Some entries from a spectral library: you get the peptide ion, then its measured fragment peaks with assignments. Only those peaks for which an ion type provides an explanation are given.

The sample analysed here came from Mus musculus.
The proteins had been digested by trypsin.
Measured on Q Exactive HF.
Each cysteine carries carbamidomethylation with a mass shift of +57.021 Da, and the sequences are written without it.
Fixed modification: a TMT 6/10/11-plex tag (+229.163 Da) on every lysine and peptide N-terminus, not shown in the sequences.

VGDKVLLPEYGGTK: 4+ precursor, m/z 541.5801
136.076(87) = imm(Y)
159.076(2) = int(GT)
199.108(20) = int(PE-CO)
211.144(2) = int(LP)
216.098(2) = int(GGT)
221.092(2) = int(YG)
227.103(26) = int(PE)
230.170(100) = tag ion
258.671(19) = y3-H2O++
287.181(3) = y4-H2O++
301.243(8) = a1+
329.239(10) = b1+
376.276(53) = y1+
386.260(7) = b2+
429.776(41) = b4++
457.333(2) = int(KV)
477.323(12) = y2+
479.310(85) = b5++
501.287(32) = b3+
516.334(7) = y3-H2O+
534.345(26) = y3+
535.852(94) = b6++
573.357(16) = y4-H2O+
591.366(53) = y4+
592.394(48) = b7++
683.500(2) = int(KVLL)
705.441(12) = b9++
736.418(5) = y5-H2O+
754.432(15) = y5+
858.546(2) = b4+
865.461(3) = y6-H2O+
1070.696(3) = b6+
ID confidence: very high

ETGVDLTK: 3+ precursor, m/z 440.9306
157.097(2) = int(GV)
187.144(1) = int(LT-CO)
201.124(20) = int(DL-CO)
215.103(1) = int(VD)
215.139(1) = int(LT)
229.118(2) = int(DL)
230.170(72) = tag ion
331.218(15) = a1+
344.215(1) = y4-H2O++
359.213(29) = b1+
359.248(4) = y1-NH3+
376.276(91) = y1+
432.266(6) = a2+
459.314(5) = y2-H2O+
460.261(30) = b2+
477.323(93) = y2+
489.288(11) = a3+
499.271(8) = b3-H2O+
517.282(100) = b3+
572.398(5) = y3-H2O+
588.356(22) = a4+
590.407(10) = y3+
598.340(1) = b4-H2O+
616.351(19) = b4+
687.424(5) = y4-H2O+
705.434(5) = y4+
713.368(2) = b5-H2O+
731.378(73) = b5+
ID confidence: very high